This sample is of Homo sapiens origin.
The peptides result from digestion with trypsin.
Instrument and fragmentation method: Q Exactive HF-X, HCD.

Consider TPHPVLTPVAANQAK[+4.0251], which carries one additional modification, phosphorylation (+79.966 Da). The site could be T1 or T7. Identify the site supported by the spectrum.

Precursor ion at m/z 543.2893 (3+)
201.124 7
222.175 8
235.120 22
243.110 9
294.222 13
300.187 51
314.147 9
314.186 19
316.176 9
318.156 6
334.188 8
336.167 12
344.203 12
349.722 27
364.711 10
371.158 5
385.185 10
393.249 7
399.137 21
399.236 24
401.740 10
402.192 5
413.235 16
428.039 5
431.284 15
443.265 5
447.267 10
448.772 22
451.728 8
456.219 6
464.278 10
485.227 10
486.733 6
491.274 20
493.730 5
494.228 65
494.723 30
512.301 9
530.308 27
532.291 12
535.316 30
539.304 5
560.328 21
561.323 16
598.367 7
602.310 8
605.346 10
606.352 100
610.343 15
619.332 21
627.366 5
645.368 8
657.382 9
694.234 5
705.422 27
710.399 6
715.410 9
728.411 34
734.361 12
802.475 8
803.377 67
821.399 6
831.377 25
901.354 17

The ion evidence from b3 at 336.167, b5 at 532.291 and b6 at 645.368 matches a modified T7 and not a modification on T1. The peptide is TPHPVLT[+79.9663]PVAANQAK[+4.0251]; the site is T7.

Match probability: 0.99
Peak assignments:
222.175,y2
464.278,y4
535.316,y5
606.352,y6
705.422,y7
802.475,y8
401.740,y8++
336.167,b3
532.291,b5
645.368,b6
443.265,y9-H3PO4++
318.156,b3-H2O
627.366,b6-H2O
314.186,b6-H2O++
728.411,b7-H3PO4
364.711,b7-H3PO4++
413.235,b8-H3PO4++
314.147,ANQ internal
334.188,HPV internal
385.185,AANQ internal